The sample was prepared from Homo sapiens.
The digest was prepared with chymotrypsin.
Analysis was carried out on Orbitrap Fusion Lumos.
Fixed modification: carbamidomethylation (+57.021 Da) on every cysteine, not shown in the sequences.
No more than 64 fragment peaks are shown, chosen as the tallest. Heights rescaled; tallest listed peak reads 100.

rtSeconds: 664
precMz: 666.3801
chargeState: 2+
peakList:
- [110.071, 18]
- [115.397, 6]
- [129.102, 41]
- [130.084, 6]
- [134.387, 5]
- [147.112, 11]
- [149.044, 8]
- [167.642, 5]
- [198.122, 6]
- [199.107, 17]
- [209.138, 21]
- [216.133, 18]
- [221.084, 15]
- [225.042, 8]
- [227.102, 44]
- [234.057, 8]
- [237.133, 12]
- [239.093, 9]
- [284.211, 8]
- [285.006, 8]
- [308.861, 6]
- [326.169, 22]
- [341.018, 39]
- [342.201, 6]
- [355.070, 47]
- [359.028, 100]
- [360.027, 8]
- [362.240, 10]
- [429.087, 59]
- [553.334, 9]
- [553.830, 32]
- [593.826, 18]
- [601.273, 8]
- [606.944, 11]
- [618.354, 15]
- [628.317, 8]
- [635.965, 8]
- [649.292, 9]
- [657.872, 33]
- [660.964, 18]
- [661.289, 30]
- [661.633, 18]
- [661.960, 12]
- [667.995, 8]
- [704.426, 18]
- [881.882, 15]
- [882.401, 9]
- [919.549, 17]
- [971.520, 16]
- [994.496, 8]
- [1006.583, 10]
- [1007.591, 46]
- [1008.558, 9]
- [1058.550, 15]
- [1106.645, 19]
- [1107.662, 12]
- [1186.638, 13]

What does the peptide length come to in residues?
The peptide has 13 residues.

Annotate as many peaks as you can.
147.112 -> y1; 362.240 -> y3; 704.426 -> y7; 919.549 -> y9; 1006.583 -> y10; 553.334 -> y11(2+); 227.102 -> b2; 326.169 -> b3; 628.317 -> b6; 129.102 -> y1-H2O; 130.084 -> y1-NH3; 199.107 -> a2; 657.872 -> prec-NH3(2+)

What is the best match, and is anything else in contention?
1) PEVSSKGATISKK [99%]

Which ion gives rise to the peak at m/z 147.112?
The ion at m/z 147.112 is y1, corresponding to the last residue (K), charge 1+.

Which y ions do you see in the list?
y1, y3, y7, y9, y10 and y11.